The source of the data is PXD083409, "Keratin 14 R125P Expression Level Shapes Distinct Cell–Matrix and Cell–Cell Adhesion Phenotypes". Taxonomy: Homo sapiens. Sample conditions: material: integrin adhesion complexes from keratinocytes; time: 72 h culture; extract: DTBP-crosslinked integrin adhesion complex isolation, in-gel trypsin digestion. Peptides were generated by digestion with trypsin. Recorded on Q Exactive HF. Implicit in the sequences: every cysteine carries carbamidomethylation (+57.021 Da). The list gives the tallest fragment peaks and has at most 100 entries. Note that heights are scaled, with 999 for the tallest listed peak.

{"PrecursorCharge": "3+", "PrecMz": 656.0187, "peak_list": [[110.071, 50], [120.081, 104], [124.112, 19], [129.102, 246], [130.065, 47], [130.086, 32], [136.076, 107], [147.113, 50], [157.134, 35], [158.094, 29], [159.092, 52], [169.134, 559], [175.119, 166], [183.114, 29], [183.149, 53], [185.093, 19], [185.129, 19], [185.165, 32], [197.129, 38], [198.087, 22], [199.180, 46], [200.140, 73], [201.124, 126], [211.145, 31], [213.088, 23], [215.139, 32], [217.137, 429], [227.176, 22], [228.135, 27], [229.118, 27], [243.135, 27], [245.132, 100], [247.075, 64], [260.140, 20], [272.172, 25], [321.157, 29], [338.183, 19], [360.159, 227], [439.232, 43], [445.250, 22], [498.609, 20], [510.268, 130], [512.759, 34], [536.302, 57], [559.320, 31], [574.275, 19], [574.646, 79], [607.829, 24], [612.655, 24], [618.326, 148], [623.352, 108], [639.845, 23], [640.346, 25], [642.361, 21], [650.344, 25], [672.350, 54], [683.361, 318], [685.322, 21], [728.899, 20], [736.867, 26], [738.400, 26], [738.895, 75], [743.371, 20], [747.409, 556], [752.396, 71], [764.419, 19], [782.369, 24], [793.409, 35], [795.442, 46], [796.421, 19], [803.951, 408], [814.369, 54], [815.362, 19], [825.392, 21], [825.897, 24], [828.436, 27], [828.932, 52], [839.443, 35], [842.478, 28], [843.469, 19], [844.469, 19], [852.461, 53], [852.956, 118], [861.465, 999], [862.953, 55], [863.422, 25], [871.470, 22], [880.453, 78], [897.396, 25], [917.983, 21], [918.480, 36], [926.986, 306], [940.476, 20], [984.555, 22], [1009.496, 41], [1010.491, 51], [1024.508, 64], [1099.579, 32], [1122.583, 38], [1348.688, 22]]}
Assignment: LMDIKSRLEQEIATYR
Posterior probability: 0.99
Molecular formula: C85H144N24O27S
Mass error: -0.5 ppm
Share of listed intensity explained: 69%
From protein: Keratin, type I cytoskeletal 19 (KRT19, P08727)
Position in protein: 366-381
Organism: Homo sapiens
Neutral mass: 1965.034 Da
Order taken from the database: none
Peak identities: 136.076 (imm. Y), 157.134 (int IA-CO), 158.094 (y1-NH3), 175.119 (y1), 185.129 (int IA), 201.124 (int DI-CO), 215.139 (int LE-CO), 217.137 (a2), 229.118 (int DI), 243.135 (int LE), 245.132 (b2), 247.075 (int MD), 321.157 (y2-NH3), 338.183 (y2), 360.159 (b3), 439.232 (y3), 510.268 (y4), 536.302 (y13³⁺), 574.646 (y14³⁺), 607.829 (b10²⁺), 618.326 (y15³⁺), 623.352 (y5), 639.845 (y10²⁺), 640.346 (y10²⁺ iso1), 650.344 (parent-NH3³⁺), 672.350 (b11²⁺), 683.361 (y11²⁺), 728.899 (b12²⁺), 738.400 (y12-H2O²⁺), 738.895 (y12-NH3²⁺), 747.409 (y12²⁺), 752.396 (y6), 764.419 (b13²⁺), 795.442 (y13-NH3²⁺), 803.951 (y13²⁺), 844.469 (b7), 852.461 (y14-H2O²⁺), 852.956 (y14-NH3²⁺), 861.465 (y14²⁺), 863.422 (y7-NH3), 880.453 (y7), 917.983 (y15-H2O²⁺), 918.480 (y15-NH3²⁺), 926.986 (y15²⁺), 1009.496 (y8), 1010.491 (y8 iso1), 1122.583 (y9), 1348.688 (y11-NH3)